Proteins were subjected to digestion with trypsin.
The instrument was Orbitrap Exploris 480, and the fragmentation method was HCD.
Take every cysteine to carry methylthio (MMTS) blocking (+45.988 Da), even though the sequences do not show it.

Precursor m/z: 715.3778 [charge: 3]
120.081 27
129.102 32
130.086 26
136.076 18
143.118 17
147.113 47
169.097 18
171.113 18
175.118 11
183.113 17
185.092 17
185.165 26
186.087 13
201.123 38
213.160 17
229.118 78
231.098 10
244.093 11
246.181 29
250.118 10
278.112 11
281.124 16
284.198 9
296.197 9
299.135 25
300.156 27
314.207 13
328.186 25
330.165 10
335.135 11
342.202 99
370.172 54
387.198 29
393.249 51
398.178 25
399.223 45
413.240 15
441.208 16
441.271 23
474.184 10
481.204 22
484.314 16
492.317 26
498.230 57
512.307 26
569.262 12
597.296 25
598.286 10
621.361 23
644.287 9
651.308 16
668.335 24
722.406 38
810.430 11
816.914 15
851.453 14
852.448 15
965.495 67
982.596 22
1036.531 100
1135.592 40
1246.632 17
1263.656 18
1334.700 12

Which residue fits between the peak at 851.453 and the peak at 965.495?
It works out to 114.042, which fits asparagine (N) (residue mass 114.043).

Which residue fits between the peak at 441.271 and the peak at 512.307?
The gap amounts to 71.036; the matching residue is alanine (A) at residue mass 71.037.

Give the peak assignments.
1036.531  y9
342.202  b3
229.118  b2
965.495  y8
498.230  internal-PSNAQ
370.172  internal-APSN
393.249  y3
147.113  y1
399.223  internal-DIVA
1135.592  y10
722.406  y6
201.123  a2
129.102  y1-H2O
246.181  y2
120.081  immonium F
492.317  y4
130.086  y1-NH3
185.165  internal-IV-CO
512.307  b5
597.296  internal-PSNAQV
328.186  internal-DIV
299.135  internal-PSN
441.271  b4
621.361  y5
171.113  internal-VA
169.097  internal-AP
1263.656  y11
1246.632  y11-NH3
185.092  internal-PS
213.160  internal-IV
143.118  internal-VA-CO
484.314  a5
281.124  internal-PSN-H2O
816.914  y15 2+
851.453  y7
186.087  internal-NA
314.207  a3
1334.700  y12
244.093  internal-NE
810.430  b8
231.098  internal-ET
330.165  internal-TEV
474.184  internal-NETE
284.198  internal-IVA

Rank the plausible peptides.
LDIVAPSNAQVANETEVFVK (99%)

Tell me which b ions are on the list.
b2, b3, b4, b5 and b8.

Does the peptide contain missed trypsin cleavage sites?
None were missed.

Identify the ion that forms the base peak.
The ion y9 accounts for m/z 1036.531: the last 9 residues (ANETEVFVK), charge 1+.

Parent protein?
Uncharacterized protein (AXG93_3218s1090, A0A176WH35), residues 744 to 763; it is shared, with other genes numbering 1.